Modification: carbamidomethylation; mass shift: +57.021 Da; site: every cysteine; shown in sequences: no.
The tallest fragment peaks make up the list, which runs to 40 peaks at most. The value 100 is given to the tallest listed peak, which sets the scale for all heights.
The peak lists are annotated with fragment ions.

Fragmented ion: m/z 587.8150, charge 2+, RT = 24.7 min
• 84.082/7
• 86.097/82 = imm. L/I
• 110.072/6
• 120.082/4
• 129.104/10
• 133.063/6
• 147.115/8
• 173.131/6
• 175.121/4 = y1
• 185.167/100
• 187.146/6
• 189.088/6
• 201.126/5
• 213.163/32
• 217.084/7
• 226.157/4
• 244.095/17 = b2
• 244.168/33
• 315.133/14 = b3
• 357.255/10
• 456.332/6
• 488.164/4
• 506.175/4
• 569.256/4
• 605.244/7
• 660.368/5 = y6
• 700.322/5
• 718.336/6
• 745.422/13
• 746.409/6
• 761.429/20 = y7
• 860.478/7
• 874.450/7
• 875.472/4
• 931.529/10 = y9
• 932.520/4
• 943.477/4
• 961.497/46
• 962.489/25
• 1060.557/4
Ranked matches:
  DQAVTAALETR - secure
PTMs: none | Formula: C48H83N15O19 | Precursor mass error: +14.0 ppm | Intensity explained: 27% | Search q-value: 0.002 | Specificity: one end was not made by the enzyme

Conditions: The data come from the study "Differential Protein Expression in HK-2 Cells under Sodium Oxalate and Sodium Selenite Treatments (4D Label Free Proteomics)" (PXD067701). Sample organism: Homo sapiens. Sample details: strain: HK-2; material: cells; treatment: sodium oxalate. The peptides result from digestion with trypsin. The mass spectrometer used was Q Exactive, with HCD as the fragmentation method.